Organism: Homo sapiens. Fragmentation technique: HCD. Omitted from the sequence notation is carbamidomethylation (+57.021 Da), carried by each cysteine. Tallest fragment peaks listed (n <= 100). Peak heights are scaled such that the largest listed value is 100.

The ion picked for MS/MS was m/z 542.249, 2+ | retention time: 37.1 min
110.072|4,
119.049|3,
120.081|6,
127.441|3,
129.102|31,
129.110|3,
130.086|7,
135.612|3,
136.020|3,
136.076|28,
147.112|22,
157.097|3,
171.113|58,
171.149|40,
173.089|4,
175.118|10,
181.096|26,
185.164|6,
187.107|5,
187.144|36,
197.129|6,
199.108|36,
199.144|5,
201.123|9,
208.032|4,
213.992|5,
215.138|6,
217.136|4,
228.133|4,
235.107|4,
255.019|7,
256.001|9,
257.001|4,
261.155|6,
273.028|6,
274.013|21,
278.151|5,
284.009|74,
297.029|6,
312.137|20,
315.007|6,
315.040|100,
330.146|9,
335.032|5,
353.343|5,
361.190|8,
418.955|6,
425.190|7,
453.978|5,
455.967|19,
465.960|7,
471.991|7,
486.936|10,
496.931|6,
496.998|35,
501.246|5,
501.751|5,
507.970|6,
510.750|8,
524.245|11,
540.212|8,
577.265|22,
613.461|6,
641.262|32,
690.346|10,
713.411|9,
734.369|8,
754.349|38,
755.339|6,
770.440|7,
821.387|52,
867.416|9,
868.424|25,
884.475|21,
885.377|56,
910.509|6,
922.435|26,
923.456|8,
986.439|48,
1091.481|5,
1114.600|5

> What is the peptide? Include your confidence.
PTMLTDM(+15.99)MK
Reliability: 0.90
Also possible: PTMLTDMM(+15.99)K [0.05]

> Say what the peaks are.
y1 (147.112) | y2 (278.151) | y3 (425.190) | y4 (540.212) | y5 (641.262) | y6 (754.349) | y7 (885.377) | y8 (986.439) | b2 (199.108) | b3 (330.146) | y1-H2O (129.102) | y1-NH3 (130.086) | y3-CH4SO (361.190) | y5-CH4SO (577.265) | y6-CH4SO (690.346) | y7-CH4SO (821.387) | y8-CH4SO (922.435) | b2-H2O (181.096) | b3-H2O (312.137) | a2 (171.113)